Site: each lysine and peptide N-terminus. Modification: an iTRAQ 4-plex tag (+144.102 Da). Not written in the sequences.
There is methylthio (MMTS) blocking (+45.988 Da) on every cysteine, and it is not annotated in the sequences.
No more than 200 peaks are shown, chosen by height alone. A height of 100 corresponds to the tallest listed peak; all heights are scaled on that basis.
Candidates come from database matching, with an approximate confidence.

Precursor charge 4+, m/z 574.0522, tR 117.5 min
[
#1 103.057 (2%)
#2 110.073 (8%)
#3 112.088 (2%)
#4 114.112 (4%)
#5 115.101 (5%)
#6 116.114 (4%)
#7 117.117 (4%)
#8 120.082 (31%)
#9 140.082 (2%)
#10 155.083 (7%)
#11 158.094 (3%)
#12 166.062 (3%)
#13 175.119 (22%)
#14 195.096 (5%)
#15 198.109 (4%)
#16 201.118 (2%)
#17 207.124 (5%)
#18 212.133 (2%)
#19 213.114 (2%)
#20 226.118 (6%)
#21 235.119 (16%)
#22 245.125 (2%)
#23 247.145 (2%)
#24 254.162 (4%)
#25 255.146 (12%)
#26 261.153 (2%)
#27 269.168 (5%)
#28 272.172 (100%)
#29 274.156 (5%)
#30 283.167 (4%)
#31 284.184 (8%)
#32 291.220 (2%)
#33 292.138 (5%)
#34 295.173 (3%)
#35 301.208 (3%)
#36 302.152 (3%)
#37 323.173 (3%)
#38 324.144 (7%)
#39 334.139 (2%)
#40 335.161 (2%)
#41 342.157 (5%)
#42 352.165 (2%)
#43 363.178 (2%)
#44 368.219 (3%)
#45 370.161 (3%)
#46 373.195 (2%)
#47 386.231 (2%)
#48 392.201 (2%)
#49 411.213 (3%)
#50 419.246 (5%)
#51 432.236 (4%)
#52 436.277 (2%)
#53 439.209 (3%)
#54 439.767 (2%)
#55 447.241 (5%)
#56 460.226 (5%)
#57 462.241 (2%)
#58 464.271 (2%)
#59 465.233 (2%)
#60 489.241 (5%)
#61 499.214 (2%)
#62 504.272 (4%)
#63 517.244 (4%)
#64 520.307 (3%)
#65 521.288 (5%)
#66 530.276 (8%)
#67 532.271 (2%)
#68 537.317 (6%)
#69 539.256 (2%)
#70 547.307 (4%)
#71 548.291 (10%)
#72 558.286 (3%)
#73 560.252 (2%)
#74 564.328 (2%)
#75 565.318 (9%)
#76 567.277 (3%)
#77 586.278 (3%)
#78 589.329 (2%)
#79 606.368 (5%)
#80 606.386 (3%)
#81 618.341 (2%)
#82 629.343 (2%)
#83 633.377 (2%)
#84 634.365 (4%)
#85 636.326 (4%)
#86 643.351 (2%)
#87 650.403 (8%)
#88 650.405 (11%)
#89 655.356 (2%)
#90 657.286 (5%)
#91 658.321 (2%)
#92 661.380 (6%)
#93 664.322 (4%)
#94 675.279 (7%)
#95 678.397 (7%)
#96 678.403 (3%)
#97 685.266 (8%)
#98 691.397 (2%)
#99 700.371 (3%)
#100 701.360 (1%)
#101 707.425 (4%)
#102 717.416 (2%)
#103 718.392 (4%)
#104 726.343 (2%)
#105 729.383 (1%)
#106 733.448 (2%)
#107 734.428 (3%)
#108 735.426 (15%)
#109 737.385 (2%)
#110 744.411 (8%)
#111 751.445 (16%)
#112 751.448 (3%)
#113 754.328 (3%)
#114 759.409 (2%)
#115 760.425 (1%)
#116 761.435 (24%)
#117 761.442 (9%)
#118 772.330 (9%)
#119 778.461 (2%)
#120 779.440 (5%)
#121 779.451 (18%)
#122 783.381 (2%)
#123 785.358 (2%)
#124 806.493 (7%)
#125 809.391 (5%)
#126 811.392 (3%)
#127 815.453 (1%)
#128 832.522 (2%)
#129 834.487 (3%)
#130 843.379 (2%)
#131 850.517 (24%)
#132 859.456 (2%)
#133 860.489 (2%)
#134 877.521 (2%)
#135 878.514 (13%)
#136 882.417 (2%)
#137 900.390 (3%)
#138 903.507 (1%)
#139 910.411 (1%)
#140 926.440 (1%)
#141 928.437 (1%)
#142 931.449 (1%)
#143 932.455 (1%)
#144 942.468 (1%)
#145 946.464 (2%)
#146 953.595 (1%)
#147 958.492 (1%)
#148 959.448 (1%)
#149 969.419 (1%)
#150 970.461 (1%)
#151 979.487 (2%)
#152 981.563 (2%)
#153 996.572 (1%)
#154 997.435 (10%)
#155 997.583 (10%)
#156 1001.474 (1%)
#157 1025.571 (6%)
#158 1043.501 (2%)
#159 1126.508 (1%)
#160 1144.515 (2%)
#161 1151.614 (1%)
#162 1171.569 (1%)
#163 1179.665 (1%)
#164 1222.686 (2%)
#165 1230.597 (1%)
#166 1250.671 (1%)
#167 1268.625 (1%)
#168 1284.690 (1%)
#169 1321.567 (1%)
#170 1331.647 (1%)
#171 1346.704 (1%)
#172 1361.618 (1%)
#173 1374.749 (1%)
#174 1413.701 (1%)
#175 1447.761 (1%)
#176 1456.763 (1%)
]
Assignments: 175.119 [y1 +R], 272.172 [y2 +P], 809.391 [y7], 946.464 [y8 +H], 1043.501 [y9 +P], 1171.569 [y11 +GA], 586.278 [y11^2], 1268.625 [y12 +P], 301.208 [b1 +R], 464.271 [b2 +Y], 565.318 [b3 +T], 283.167 [b3^2], 678.403 [b4 +L], 779.451 [b5 +T], 878.514 [b6 +V], 439.767 [b6^2], 1025.571 [b7 +F], 1179.665 [b9 +PG], 1250.671 [b10 +A], 636.326 [b16^3], 158.094 [y1-NH3], 254.162 [y2-H2O], 255.146 [y2-NH3], 928.437 [y8-H2O], 447.241 [b2-NH3], 547.307 [b3-H2O], 548.291 [b3-NH3], 274.156 [b3-H2O^2], 661.380 [b4-NH3], 761.442 [b5-H2O], 436.277 [a2], 537.317 [a3], 650.405 [a4], 155.083 [int PG], 207.124 [int PH-CO], 226.118 [int PGA], 235.119 [int PH], 247.145 [int VF], 292.138 [int PHG], 323.173 [int PGAP], 334.139 [int FAD], 342.157 [int HGF], 352.165 [int GFF], 363.178 [int GAPH], 439.209 [int PHGF], 460.226 [int PGAPH], 110.073 [H immonium], 120.082 [F immonium], 114.112 [tag reporter], 115.101 [tag reporter], 116.114 [tag reporter], 117.117 [tag reporter]
Top hit: RYTLTVFPGAPHGFFADPR [99%]
PTMs: only the fixed ones
Precursor error: -5.6 ppm
Matched intensity: 50%
Cleavages seen: 15 of 18
Species: Acidithiobacillus ferrooxidans
Neutral mass: 2292.180 Da
Order not fixed by the main ion series: G13-A16

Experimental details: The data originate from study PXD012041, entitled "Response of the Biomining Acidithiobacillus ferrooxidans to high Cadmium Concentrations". Organism of origin: Acidithiobacillus ferrooxidans ATCC 53993. Sample details: strain: ATCC 53993; material: cells; itraq mix: control (114), adapted to 100 mM CdSO4 (115), 60 min shock in 75 mM CdSO4 (116). The protein sample was treated with trypsin for digestion. Source instrument: TripleTOF 5600.